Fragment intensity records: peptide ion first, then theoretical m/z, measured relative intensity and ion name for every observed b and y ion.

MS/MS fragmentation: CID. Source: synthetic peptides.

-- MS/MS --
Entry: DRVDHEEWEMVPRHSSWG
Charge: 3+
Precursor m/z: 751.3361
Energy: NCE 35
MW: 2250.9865
Peak	M/Z	intensity %	Ion
1	262.12	2.8	y2
2	272.14	1.2	b2
3	287.12	0.8	y5++
4	312.15	2.2	b5++
5	349.15	0.7	y3
6	365.17	1.0	y6++
7	371.20	2.3	b3
8	376.67	2.7	b6++
9	413.70	6.6	y7++
10	436.18	1.1	y4
11	441.19	21.0	b7++
12	463.24	4.2	y8++
13	486.23	9.2	b4
14	528.76	3.5	y9++
15	534.23	9.2	b8++
16	573.24	4.0	y5
17	593.28	5.3	y10++
18	598.75	54.1	b9++
19	623.29	11.9	b5
20	664.27	67.3	b10++
21	686.32	6.7	y11++
22	713.81	100.0	b11++
23	729.34	8.5	y6
24	752.33	0.2	b6
25	762.33	1.4	b12++
26	815.36	4.8	y13++
27	826.40	59.0	y7
28	840.38	6.2	b13++
29	881.37	12.3	b7
30	883.89	5.9	y14++
31	908.91	7.9	b14++
32	925.46	10.8	y8
33	941.40	3.3	y15++
34	990.94	1.9	y16++
35	995.94	19.0	b16++
36	1056.50	10.8	y9
37	1067.45	2.7	b8
38	1185.55	5.2	y10
39	1196.50	4.6	b9
40	1327.54	2.0	b10
41	1371.63	1.1	y11
42	1426.61	2.5	b11
43	1500.67	0.3	y12

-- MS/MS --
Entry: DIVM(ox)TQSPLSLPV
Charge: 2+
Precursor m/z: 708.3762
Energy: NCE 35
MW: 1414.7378
Peak	M/Z	intensity %	Ion
1	215.14	34.2	y2
2	229.12	1.7	b2
3	328.19	13.1	b3
4	328.22	13.1	y3
5	415.26	3.4	y4
6	475.22	14.7	b4
7	528.34	1.4	y5
8	576.27	29.3	b5
9	625.39	24.7	y6
10	712.42	0.5	y7
11	791.36	14.5	b7
12	840.48	4.6	y8
13	888.41	0.5	b8
14	941.53	10.5	y9
15	1001.50	12.3	b9
16	1088.53	26.2	b10
17	1088.57	26.2	y10
18	1187.63	2.3	y11
19	1201.61	100.0	b11
20	1298.67	2.4	b12
21	1300.72	1.4	y12

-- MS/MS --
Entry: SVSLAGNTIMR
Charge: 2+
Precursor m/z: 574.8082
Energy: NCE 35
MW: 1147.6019
Peak	M/Z	intensity %	Ion
1	175.12	3.0	y1
2	187.11	7.3	b2
3	274.14	6.4	b3
4	306.16	15.0	y2
5	317.67	0.1	y5++
6	346.18	0.2	y6++
7	381.70	1.6	y7++
8	387.22	5.2	b4
9	419.24	7.0	y3
10	438.24	1.9	y8++
11	458.26	25.5	b5
12	481.76	55.8	y9++
13	515.28	3.6	b6
14	520.29	7.3	y4
15	531.29	1.4	y10++
16	629.33	2.5	b7
17	634.33	11.7	y5
18	691.36	100.0	y6
19	730.37	3.3	b8
20	762.39	62.2	y7
21	843.46	5.1	b9
22	875.48	11.3	y8
23	962.51	42.7	y9
24	974.50	5.7	b10

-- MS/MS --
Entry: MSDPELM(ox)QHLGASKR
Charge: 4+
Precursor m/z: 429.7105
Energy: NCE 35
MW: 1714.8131
Peak	M/Z	intensity %	Ion
1	152.11	0.1	y2++
2	154.43	0.1	y4+++
3	175.12	1.3	y1
4	211.13	0.3	y6+++
5	219.08	4.1	b2
6	231.15	0.2	y4++
7	256.82	0.1	y7+++
8	259.66	0.3	y5++
9	299.51	0.4	y8+++
10	303.21	0.2	y2
11	316.20	3.3	y6++
12	334.11	3.2	b3
13	348.52	1.2	y9+++
14	384.73	1.5	y7++
15	386.21	6.8	y10+++
16	390.25	0.8	y3
17	431.16	0.1	b4
18	448.76	1.8	y8++
19	461.28	0.4	y4
20	461.58	100.0	y12+++
21	499.92	44.5	y13+++
22	514.57	0.5	b14+++
23	518.30	1.6	y5
24	522.27	8.3	y9++
25	528.93	33.7	y14+++
26	543.22	0.8	b9++
27	560.20	2.5	b5
28	578.82	6.2	y10++
29	599.77	0.3	b10++
30	628.28	0.1	b11++
31	631.39	0.7	y6
32	643.34	2.1	y11++
33	673.29	1.2	b6
34	691.86	14.7	y12++
35	749.38	0.2	y13++
36	768.45	0.1	y7
37	771.36	0.1	b14++
38	896.51	0.1	y8
39	948.38	0.1	b8

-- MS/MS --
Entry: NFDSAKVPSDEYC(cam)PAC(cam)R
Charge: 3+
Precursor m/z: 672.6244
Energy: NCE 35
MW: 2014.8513
Peak	M/Z	intensity %	Ion
1	203.60	0.3	y3++
2	252.12	4.5	y4++
3	262.12	9.2	b2
4	332.14	6.5	y5++
5	332.16	6.5	b6++
6	335.15	1.3	y2
7	377.15	1.4	b3
8	406.19	2.8	y3
9	413.67	5.0	y6++
10	430.22	1.0	b8++
11	464.18	2.8	b4
12	473.74	1.3	b9++
13	478.19	1.3	y7++
14	503.24	51.0	y4
15	531.25	0.9	b10++
16	535.21	6.1	b5
17	579.22	3.3	y9++
18	595.77	6.1	b11++
19	627.75	28.4	y10++
20	663.27	57.0	y5
21	663.31	57.0	b6
22	677.28	0.9	y11++
23	677.30	0.9	b12++
24	741.33	7.3	y12++
25	757.32	28.3	b13++
26	762.38	13.4	b7
27	776.85	8.4	y13++
28	820.36	24.0	y14++
29	826.33	7.6	y6
30	841.36	1.8	b15++
31	859.43	4.6	b8
32	877.88	100.0	y15++
33	921.38	4.3	b16++
34	946.46	0.9	b9
35	955.38	3.9	y7
36	1061.49	1.4	b10
37	1070.40	1.0	y8
38	1157.44	0.1	y9
39	1190.53	3.7	b11
40	1254.49	2.0	y10
41	1353.56	3.6	y11
42	1353.60	3.6	b12
43	1513.63	1.5	b13

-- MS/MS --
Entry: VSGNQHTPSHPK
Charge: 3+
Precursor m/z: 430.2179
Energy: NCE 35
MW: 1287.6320
Peak	M/Z	intensity %	Ion
1	147.11	1.3	y1
2	187.11	13.5	b2
3	244.13	4.7	b3
4	244.17	4.7	y2
5	283.16	2.0	y5++
6	312.15	2.3	b6++
7	333.68	12.0	y6++
8	358.17	3.3	b4
9	362.67	5.0	b7++
10	402.21	7.7	y7++
11	454.71	0.2	b9++
12	466.24	2.9	y8++
13	486.23	1.5	b5
14	523.24	12.3	b10++
15	523.26	12.3	y9++
16	551.77	84.3	y10++
17	565.31	13.2	y5
18	595.29	100.0	y11++
19	623.29	0.5	b6
20	724.34	1.1	b7
21	803.42	0.5	y7

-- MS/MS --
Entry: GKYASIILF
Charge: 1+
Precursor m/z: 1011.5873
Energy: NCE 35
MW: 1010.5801
Peak	M/Z	intensity %	Ion
1	349.19	0.7	b3
2	392.25	0.4	y3
3	420.22	2.1	b4
4	505.34	0.3	y4
5	507.26	1.9	b5
6	592.37	2.4	y5
7	620.34	24.4	b6
8	663.41	0.5	y6
9	733.42	57.3	b7
10	826.47	1.1	y7
11	846.51	100.0	b8
12	954.57	0.1	y8

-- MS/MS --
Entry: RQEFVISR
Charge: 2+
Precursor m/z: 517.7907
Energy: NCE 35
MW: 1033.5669
Peak	M/Z	intensity %	Ion
1	175.12	33.4	y1
2	262.15	11.4	y2
3	281.14	0.3	b4++
4	285.17	9.1	b2
5	311.19	0.2	y5++
6	330.68	1.5	b5++
7	375.24	14.2	y3
8	387.22	3.4	b6++
9	414.21	47.9	b3
10	430.73	11.8	b7++
11	439.74	1.4	y7++
12	474.30	11.7	y4
13	561.28	21.3	b4
14	621.37	83.2	y5
15	660.35	78.1	b5
16	750.41	40.2	y6
17	773.43	99.4	b6
18	860.46	73.5	b7
19	878.47	100.0	y7

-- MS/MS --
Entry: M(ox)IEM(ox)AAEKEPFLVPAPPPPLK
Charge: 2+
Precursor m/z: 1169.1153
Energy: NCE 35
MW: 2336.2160
Peak	M/Z	intensity %	Ion
1	357.25	3.7	y3
2	390.17	0.8	b3
3	454.30	8.3	y4
4	537.20	1.4	b4
5	551.36	10.7	y5
6	581.76	0.8	b10++
7	588.36	1.4	y11++
8	608.24	2.0	b5
9	648.41	55.4	y6
10	655.29	0.7	b11++
11	679.28	5.8	b6
12	701.41	1.5	y13++
13	711.84	0.9	b12++
14	719.45	2.9	y7
15	761.37	0.8	b13++
16	765.46	0.7	y14++
17	808.32	10.9	b7
18	809.90	1.7	b14++
19	816.50	53.0	y8
20	829.98	1.0	y15++
21	845.41	1.2	b15++
22	865.50	1.2	y16++
23	901.02	2.0	y17++
24	915.57	25.2	y9
25	936.42	2.9	b8
26	942.47	5.3	b17++
27	974.53	8.2	y18++
28	1028.65	5.2	y10
29	1039.06	11.8	y19++
30	1039.52	11.8	b19++
31	1065.46	23.0	b9
32	1095.60	5.5	y20++
33	1096.06	5.5	b20++
34	1175.72	1.8	y11
35	1272.77	100.0	y12
36	1309.58	1.5	b11
37	1401.81	48.5	y13
38	1422.66	6.7	b12
39	1521.73	29.7	b13
40	1529.91	34.5	y14
41	1618.79	1.6	b14
42	1658.95	13.0	y15
43	1689.82	19.6	b15
44	1729.99	9.3	y16
45	1786.88	2.4	b16
46	1801.03	4.5	y17
47	1883.93	1.7	b17
48	1948.06	1.0	y18
49	1980.98	3.9	b18

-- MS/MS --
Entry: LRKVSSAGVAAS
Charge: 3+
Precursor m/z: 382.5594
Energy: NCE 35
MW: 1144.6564
Peak	M/Z	intensity %	Ion
1	177.09	0.9	y2
2	248.12	0.2	y3
3	249.18	1.4	b4++
4	270.19	0.8	b2
5	292.70	2.0	b5++
6	336.21	0.7	b6++
7	398.29	1.1	b3
8	400.24	0.6	b8++
9	404.21	0.1	y5
10	449.78	5.6	b9++
11	475.25	0.2	y6
12	485.30	28.4	b10++
13	497.36	1.0	b4
14	516.79	1.3	y11++
15	520.81	100.0	b11++
16	562.28	0.1	y7
17	584.39	0.5	b5
18	649.32	0.1	y8
19	671.42	0.1	b6
20	742.46	0.3	b7
21	748.38	0.1	y9
22	799.48	0.1	b8
23	898.55	0.1	b9

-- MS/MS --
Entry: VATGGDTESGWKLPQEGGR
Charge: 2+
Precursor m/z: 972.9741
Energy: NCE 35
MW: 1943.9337
Peak	M/Z	intensity %	Ion
1	272.16	0.1	b3
2	289.16	3.3	y3
3	329.18	0.2	b4
4	386.20	0.2	b5
5	418.20	2.1	y4
6	501.23	2.3	b6
7	535.79	0.6	y9++
8	546.26	1.3	y5
9	564.30	0.4	y10++
10	595.28	0.3	b12++
11	602.28	0.4	b7
12	607.82	3.5	y11++
13	643.32	100.0	y6
14	672.34	0.8	y12++
15	722.86	19.6	y13++
16	731.32	2.8	b8
17	756.40	35.5	y7
18	764.38	0.1	b15++
19	808.89	4.6	y15++
20	818.35	1.8	b9
21	828.90	1.6	b16++
22	837.40	10.2	y16++
23	857.41	3.5	b17++
24	875.37	1.3	b10
25	884.49	16.6	y8
26	887.92	22.4	y17++
27	1061.45	7.7	b11
28	1070.57	6.2	y9
29	1127.60	10.1	y10
30	1189.55	8.5	b12
31	1214.63	17.2	y11
32	1302.63	42.7	b13
33	1343.67	4.5	y12
34	1444.72	8.0	y13
35	1527.74	1.0	b15
36	1559.74	0.4	y14
37	1616.77	1.0	y15
38	1656.79	4.3	b16
39	1673.79	0.8	y16
40	1770.83	0.8	b18
41	1774.84	0.3	y17
42	1845.87	0.1	y18